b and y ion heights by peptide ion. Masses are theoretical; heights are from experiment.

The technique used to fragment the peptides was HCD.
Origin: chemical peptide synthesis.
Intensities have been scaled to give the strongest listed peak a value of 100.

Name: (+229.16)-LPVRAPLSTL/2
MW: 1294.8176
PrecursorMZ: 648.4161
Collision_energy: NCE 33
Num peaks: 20
132.102 2 y1
233.150 10 y2
320.182 3 y3
343.254 100 b1
383.760 8 b5++
432.287 2 b6++
477.293 1 y9++
488.829 8 b7++
530.318 8 y5
532.345 11 b8++
539.375 4 b3
582.869 19 b9++
601.356 4 y6
695.477 3 b4
757.457 1 y7
766.514 2 b5
856.525 1 y8
953.578 81 y9
976.651 2 b7
1063.682 3 b8

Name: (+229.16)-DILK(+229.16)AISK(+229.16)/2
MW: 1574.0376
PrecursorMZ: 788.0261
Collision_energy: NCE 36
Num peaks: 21
345.197 33 b1
376.276 23 y1
458.281 21 b2
463.308 38 y2
464.815 4 b4++
500.334 8 b5++
502.847 14 y5++
556.876 9 b6++
559.389 15 y6++
571.365 21 b3
576.392 19 y3
600.392 4 b7++
615.931 100 y7++
647.429 41 y4
928.623 37 b4
999.660 33 b5
1004.687 23 y5
1112.744 29 b6
1117.771 16 y6
1199.776 11 b7
1230.855 13 y7

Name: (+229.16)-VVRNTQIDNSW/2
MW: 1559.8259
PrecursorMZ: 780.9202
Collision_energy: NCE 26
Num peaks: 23
205.097 7 y1
292.129 11 y2
329.239 7 b1
400.253 2 b5++
406.172 2 y3
428.307 3 b2
464.282 7 b6++
520.824 7 b7++
521.199 1 y4
578.338 100 b8++
584.408 2 b3
634.283 2 y5
635.359 31 b9++
678.875 44 b10++
698.451 2 b4
799.499 3 b5
927.557 7 b6
1040.641 7 b7
1133.533 2 y9
1155.668 9 b8
1232.602 6 y10
1269.711 6 b9
1356.743 3 b10

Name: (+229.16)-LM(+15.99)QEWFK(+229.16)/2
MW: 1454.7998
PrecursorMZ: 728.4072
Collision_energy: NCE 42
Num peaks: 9
343.254 100 b1
376.276 96 y1
490.290 9 b2
523.344 78 y2
618.348 6 b3
709.423 53 y3
747.391 6 b4
838.466 17 y4
966.525 9 y5

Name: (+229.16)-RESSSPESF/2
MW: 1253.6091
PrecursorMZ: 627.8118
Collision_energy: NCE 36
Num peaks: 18
166.086 36 y1
253.118 35 y2
345.193 4 b4++
382.161 1 y3
386.271 7 b1
388.709 19 b5++
437.235 12 b6++
479.214 16 y4
501.756 100 b7++
515.314 4 b2
545.272 42 b8++
566.246 3 y5
602.346 3 b3
689.378 6 b4
776.410 21 b5
873.463 1 b6
1002.505 24 b7
1089.537 4 b8

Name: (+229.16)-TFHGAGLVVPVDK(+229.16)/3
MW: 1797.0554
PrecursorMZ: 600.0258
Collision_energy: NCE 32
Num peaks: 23
308.176 3 b3++
336.687 9 b4++
344.216 31 y4++
372.206 12 b5++
376.276 19 y1
393.750 4 y5++
400.716 97 b6++
457.258 95 b7++
478.286 3 b2
491.303 23 y2
506.793 46 b8++
556.327 6 b9++
590.371 12 y3
615.345 5 b3
672.367 2 b4
687.424 100 y4
743.404 2 b5
786.492 14 y5
800.425 5 b6
885.561 5 y6
913.509 8 b7
1012.578 10 b8
1111.646 7 b9

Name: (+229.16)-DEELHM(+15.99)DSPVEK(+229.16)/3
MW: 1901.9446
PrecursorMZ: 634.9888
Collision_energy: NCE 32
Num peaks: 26
345.197 4 b1
351.223 21 y4++
376.276 19 y1
394.739 4 y5++
427.216 60 b5++
474.240 4 b2
500.734 26 b6++
505.318 34 y2
558.247 49 b7++
594.300 10 y8++
601.763 50 b8++
603.282 33 b3
604.387 17 y3
650.290 4 b9++
650.842 5 y9++
699.824 5 b10++
701.440 100 y4
715.363 3 y10++
716.366 56 b4
764.345 3 b11++
788.472 31 y5
853.425 16 b5
903.498 27 y6
1050.534 7 y7
1115.488 2 b7
1202.520 2 b8

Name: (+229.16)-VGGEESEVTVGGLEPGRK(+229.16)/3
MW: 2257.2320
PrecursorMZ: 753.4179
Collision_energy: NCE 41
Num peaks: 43
266.692 2 y2++
329.239 39 b1
343.729 67 y4++
376.276 54 y1
386.260 17 b2
408.250 3 y5++
443.282 18 b3
464.793 3 y6++
493.303 6 y7++
521.814 11 y8++
571.348 12 y9++
572.324 43 b4
589.398 3 y3
621.872 11 y10++
671.406 10 y11++
686.451 74 y4
701.367 56 b5
735.927 2 y12++
779.444 7 y13++
788.399 43 b6
815.494 8 y5
843.965 4 y14++
908.486 2 y15++
917.441 100 b7
928.578 4 y6
936.997 2 y16++
941.989 3 b17++
965.508 13 y17++
985.599 13 y7
1016.510 28 b8
1042.621 55 y8
1117.557 14 b9
1141.689 19 y9
1216.626 4 b10
1242.737 28 y10
1273.647 3 b11
1330.669 7 b12
1341.805 9 y11
1443.753 2 b13
1470.848 3 y12
1557.880 4 y13
1686.922 1 y14
1930.008 1 y17

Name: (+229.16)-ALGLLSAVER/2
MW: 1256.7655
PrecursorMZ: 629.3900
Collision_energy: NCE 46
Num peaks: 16
175.119 100 y1
301.207 61 b1
304.162 11 y2
403.230 7 y3
414.291 25 b2
471.313 74 b3
474.267 9 y4
561.299 11 y5
584.397 93 b4
674.383 8 y6
697.481 37 b5
784.513 34 b6
787.467 4 y7
844.489 16 y8
855.550 9 b7
957.573 12 y9

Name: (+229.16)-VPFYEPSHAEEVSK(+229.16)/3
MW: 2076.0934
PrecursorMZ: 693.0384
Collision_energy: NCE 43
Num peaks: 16
329.239 100 b1
376.276 24 y1
426.291 5 b2
463.308 42 y2
514.782 2 y7++
562.376 17 y3
573.360 27 b3
691.419 10 y4
736.423 13 b4
820.461 12 y5
865.466 17 b5
891.498 12 y6
962.518 1 b6
1028.557 1 y7
1049.551 5 b7
1212.642 1 y9